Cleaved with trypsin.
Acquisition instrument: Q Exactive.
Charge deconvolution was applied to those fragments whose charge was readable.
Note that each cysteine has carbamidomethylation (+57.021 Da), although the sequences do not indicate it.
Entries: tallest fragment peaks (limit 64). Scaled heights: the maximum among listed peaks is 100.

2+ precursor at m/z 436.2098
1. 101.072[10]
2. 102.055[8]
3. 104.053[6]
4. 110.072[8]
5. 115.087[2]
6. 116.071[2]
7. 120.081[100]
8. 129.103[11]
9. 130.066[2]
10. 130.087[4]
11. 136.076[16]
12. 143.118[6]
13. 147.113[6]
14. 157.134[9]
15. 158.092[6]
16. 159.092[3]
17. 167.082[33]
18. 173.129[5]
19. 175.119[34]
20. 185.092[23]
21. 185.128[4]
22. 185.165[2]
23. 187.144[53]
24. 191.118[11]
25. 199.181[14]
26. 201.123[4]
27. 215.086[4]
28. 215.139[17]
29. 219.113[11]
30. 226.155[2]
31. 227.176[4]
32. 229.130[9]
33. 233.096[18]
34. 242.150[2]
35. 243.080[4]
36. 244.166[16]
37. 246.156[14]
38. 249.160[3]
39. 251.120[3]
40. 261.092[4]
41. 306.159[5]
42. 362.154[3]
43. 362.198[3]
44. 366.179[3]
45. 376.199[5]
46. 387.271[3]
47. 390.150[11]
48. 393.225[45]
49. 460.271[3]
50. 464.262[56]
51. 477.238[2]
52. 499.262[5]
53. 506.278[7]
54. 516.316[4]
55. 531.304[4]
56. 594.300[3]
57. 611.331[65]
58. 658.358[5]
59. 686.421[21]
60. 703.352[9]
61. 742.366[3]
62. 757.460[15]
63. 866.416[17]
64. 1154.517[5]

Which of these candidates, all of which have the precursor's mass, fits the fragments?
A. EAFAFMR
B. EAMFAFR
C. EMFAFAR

The answer is EMFAFAR, option C. In terms of matched b and y ions, the counts are 3 for A, 3 for B and 7 for C.

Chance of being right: 99%
Marked peaks: F immonium 120.08, y5 611.33, y4 464.26, y3 393.23, y1 175.12, a2 233.10, y2 246.16, int FA-CO 191.12, b3-H2O 390.15, int FA 219.11, y2-NH3 229.13, a1 102.06, y1-NH3 158.09, M immonium 104.05, y3-NH3 376.20, b2 261.09, b2-H2O 243.08, y5-NH3 594.30, int FAF 366.18, y6 742.37